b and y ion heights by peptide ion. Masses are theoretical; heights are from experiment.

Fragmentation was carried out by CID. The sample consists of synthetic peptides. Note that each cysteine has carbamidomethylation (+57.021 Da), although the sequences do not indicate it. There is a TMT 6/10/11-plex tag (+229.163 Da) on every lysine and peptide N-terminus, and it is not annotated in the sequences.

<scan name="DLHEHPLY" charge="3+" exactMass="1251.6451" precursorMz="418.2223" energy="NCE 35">
<msms>
<pt mass="182.081" height="16" assignment="y1"/>
<pt mass="295.165" height="2" assignment="y2"/>
<pt mass="298.174" height="3" assignment="b3^2"/>
<pt mass="345.197" height="27" assignment="b1"/>
<pt mass="362.695" height="4" assignment="b4^2"/>
<pt mass="392.218" height="18" assignment="y3"/>
<pt mass="398.193" height="2" assignment="y6^2"/>
<pt mass="431.224" height="56" assignment="b5^2"/>
<pt mass="454.735" height="29" assignment="y7^2"/>
<pt mass="458.281" height="2" assignment="b2"/>
<pt mass="479.751" height="13" assignment="b6^2"/>
<pt mass="536.293" height="100" assignment="b7^2"/>
<pt mass="595.340" height="2" assignment="b3"/>
<pt mass="658.320" height="2" assignment="y5"/>
<pt mass="724.383" height="6" assignment="b4"/>
</msms>
</scan>

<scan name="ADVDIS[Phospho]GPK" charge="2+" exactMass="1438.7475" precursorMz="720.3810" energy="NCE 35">
<msms>
<pt mass="301.207" height="7" assignment="b1"/>
<pt mass="376.276" height="29" assignment="y1"/>
<pt mass="416.234" height="35" assignment="b2"/>
<pt mass="463.233" height="2" assignment="y6^2"/>
<pt mass="473.328" height="19" assignment="y2"/>
<pt mass="512.768" height="3" assignment="y7^2"/>
<pt mass="515.303" height="15" assignment="b3"/>
<pt mass="530.350" height="95" assignment="y3"/>
<pt mass="570.281" height="1" assignment="y8^2"/>
<pt mass="630.330" height="100" assignment="b4"/>
<pt mass="697.348" height="27" assignment="y4"/>
<pt mass="743.414" height="18" assignment="b5"/>
<pt mass="810.432" height="19" assignment="y5"/>
<pt mass="910.412" height="2" assignment="b6"/>
<pt mass="925.459" height="5" assignment="y6"/>
<pt mass="967.434" height="6" assignment="b7"/>
<pt mass="1024.528" height="17" assignment="y7"/>
<pt mass="1064.486" height="4" assignment="b8"/>
</msms>
</scan>

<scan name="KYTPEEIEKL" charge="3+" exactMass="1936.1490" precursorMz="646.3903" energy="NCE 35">
<msms>
<pt mass="294.218" height="11" assignment="b1^2"/>
<pt mass="375.749" height="23" assignment="b2^2"/>
<pt mass="426.273" height="77" assignment="b3^2"/>
<pt mass="430.768" height="2" assignment="y5^2"/>
<pt mass="474.800" height="1" assignment="b4^2"/>
<pt mass="489.360" height="29" assignment="y2"/>
<pt mass="539.321" height="53" assignment="b5^2"/>
<pt mass="543.816" height="8" assignment="y7^2"/>
<pt mass="587.428" height="12" assignment="b1"/>
<pt mass="594.340" height="13" assignment="y8^2"/>
<pt mass="603.842" height="100" assignment="b6^2"/>
<pt mass="618.402" height="41" assignment="y3"/>
<pt mass="660.384" height="25" assignment="b7^2"/>
<pt mass="724.906" height="44" assignment="b8^2"/>
<pt mass="731.486" height="32" assignment="y4"/>
<pt mass="750.491" height="7" assignment="b2"/>
<pt mass="851.539" height="18" assignment="b3"/>
<pt mass="860.529" height="26" assignment="y5"/>
<pt mass="903.534" height="1" assignment="b9^2"/>
<pt mass="989.572" height="5" assignment="y6"/>
<pt mass="1077.635" height="3" assignment="b5"/>
<pt mass="1086.624" height="45" assignment="y7"/>
<pt mass="1187.672" height="4" assignment="y8"/>
<pt mass="1206.677" height="4" assignment="b6"/>
<pt mass="1319.761" height="2" assignment="b7"/>
<pt mass="1350.735" height="3" assignment="y9"/>
<pt mass="1448.804" height="2" assignment="b8"/>
</msms>
</scan>